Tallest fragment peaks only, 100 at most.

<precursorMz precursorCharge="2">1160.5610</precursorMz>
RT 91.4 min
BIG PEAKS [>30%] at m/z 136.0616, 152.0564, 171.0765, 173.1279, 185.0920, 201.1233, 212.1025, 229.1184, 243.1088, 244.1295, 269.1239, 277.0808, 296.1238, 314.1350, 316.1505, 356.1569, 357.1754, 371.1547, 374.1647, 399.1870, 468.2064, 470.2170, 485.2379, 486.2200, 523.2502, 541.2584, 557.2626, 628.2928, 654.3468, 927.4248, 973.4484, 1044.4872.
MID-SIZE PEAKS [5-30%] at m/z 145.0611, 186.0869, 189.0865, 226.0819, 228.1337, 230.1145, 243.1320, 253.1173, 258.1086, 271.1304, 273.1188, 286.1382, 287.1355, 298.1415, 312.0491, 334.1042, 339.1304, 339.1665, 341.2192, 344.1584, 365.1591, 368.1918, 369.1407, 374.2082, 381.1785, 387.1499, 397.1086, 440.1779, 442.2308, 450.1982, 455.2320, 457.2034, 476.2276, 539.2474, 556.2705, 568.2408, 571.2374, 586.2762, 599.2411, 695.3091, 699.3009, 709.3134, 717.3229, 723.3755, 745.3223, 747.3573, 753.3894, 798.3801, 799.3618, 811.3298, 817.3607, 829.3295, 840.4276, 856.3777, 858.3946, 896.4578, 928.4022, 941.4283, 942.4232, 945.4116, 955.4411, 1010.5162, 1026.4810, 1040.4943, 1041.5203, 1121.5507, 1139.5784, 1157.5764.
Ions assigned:
- b2, 229.1184
- b3, 316.1505
- b8, 817.3607
- b10, 973.4484
- b11, 1044.4872
- b12, 1157.5764
- b3-H2O, 298.1415
- b4-H2O, 399.1870
- b5-H2O, 486.2200
- b9-H2O, 856.3777
- b10-H2O, 955.4411
- b11-H2O, 1026.4810
- a2, 201.1233
Assignment: VESTSPSEGVAIIENQTSGQTVS, probability 80%
Precursor neutral mass: 2319.107 Da

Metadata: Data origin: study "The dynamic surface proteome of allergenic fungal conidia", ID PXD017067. The sample: strain: CEA10; material: resting conidia. The protease here was trypsin. Instrument for these spectra: Q Exactive.